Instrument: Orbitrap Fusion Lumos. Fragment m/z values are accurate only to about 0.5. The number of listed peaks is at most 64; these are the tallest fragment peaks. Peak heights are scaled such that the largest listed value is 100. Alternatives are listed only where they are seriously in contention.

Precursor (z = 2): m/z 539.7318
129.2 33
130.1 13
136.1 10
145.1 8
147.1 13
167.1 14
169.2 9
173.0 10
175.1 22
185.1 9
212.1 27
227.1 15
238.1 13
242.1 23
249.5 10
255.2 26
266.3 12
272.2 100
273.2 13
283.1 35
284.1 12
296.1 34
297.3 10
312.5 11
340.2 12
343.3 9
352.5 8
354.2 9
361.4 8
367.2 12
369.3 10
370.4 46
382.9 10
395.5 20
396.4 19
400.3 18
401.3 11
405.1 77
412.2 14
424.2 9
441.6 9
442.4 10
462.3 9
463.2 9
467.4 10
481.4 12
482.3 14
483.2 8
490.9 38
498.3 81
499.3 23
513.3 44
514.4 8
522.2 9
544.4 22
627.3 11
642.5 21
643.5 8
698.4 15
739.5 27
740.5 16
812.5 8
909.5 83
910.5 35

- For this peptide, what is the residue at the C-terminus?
  Arginine [R].

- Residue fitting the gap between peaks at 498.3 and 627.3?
  It works out to 129.0, which fits glutamate (E) (residue mass 129.0).

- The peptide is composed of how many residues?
  A total of 9 residues.

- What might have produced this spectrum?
  #1 VS(+79.97)NAEPEPR, 99%

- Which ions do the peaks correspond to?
  169.2,b2-H3PO4
175.1,y1
255.2,y2-NH3
272.2,y2
283.1,b3-H3PO4
354.2,b4-H3PO4
490.9,p-H3PO4^2
498.3,y4
499.3,y4 isotope
627.3,y5
698.4,y6
812.5,y7

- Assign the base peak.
  That's y2 at m/z 272.2, in other words the last 2 residues (PR), charge 1+.

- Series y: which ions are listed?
  y1, y2, y4, y5, y6 and y7.

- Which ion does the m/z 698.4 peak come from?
  The ion observed at m/z 698.4 is y6. It represents the last 6 residues (AEPEPR), charge 1+.

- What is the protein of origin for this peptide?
  Septin-8 (Septin8, Q8CHH9), residues 9 to 17.